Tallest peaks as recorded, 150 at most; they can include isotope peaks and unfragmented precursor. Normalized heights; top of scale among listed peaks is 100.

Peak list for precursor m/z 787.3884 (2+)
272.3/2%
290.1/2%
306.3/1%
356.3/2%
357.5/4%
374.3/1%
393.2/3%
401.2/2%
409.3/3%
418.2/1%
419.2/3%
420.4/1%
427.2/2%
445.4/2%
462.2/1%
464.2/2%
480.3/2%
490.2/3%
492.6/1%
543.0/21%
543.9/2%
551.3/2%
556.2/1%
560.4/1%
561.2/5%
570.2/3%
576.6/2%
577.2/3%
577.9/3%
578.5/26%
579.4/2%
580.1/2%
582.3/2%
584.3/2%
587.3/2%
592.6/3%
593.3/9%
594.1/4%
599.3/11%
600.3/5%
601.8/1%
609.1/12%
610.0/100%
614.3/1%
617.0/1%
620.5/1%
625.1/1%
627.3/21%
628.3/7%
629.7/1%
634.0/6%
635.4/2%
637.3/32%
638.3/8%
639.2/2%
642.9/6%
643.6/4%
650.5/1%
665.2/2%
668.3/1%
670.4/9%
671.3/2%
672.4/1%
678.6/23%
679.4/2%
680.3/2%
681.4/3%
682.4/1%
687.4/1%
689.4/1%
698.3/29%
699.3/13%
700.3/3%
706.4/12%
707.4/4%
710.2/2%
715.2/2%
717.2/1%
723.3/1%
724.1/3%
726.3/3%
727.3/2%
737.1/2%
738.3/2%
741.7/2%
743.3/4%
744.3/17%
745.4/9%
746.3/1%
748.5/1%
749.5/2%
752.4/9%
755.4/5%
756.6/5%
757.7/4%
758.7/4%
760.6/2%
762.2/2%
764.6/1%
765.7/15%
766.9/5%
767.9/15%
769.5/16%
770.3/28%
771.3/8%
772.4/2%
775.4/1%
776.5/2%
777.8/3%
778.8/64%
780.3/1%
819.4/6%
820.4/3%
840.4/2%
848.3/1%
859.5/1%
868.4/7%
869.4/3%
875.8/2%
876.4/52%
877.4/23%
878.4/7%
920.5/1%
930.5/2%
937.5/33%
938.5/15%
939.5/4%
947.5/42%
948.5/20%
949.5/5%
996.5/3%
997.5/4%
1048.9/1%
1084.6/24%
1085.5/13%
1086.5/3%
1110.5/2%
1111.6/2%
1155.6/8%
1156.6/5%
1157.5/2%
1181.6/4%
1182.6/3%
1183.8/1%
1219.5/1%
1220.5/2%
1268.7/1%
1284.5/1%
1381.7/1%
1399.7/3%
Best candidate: AFAEAHAGLQNASMR
Posterior probability: 90%
Mods: none | Molecular formula: C66H104N22O21S | Mass error: +9.9 ppm | Share of listed intensity explained: 48% | Bonds covered: 12 of 14 | Neutral mass: 1572.762 Da
Assignments: 393.2 y_3; 419.2 b_4; 420.4 b_4 M+1; 464.2 y_4; 490.2 b_5; 543.0 y_10²⁺; 561.2 y_5-NH3; 578.5 y_11²⁺; 599.3 a_6; 627.3 b_6; 628.3 b_6 M+1; 642.9 y_12²⁺; 670.4 a_7; 678.6 y_13²⁺; 698.3 b_7; 699.3 b_7 M+1; 706.4 y_6; 707.4 y_6 M+1; 755.4 b_8; 778.8 precursor-H2O²⁺; 819.4 y_7; 820.4 y_7 M+1; 868.4 b_9; 869.4 b_9 M+1; 876.4 y_8; 877.4 y_8 M+1; 947.5 y_9; 948.5 y_9 M+1; 996.5 b_10; 1084.6 y_10; 1085.5 y_10 M+1; 1110.5 b_11; 1111.6 b_11 M+1; 1155.6 y_11; 1156.6 y_11 M+1; 1181.6 b_12; 1182.6 b_12 M+1; 1399.7 b_14

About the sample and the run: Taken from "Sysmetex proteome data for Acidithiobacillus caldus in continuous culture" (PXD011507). This sample is of Acidithiobacillus caldus origin. Sample conditions: strain: DSM 8584; genome: GCF_000175575.2; setting: axenic continuous culture, 38 °C; medium: Mackintosh basal salt medium with 5 mM potassium tetrathionate, pH 2.0. Protease used: trypsin. MS/MS on LTQ Orbitrap Elite, fragmentation by CID. Expect fragment mass errors of up to 0.5 m/z.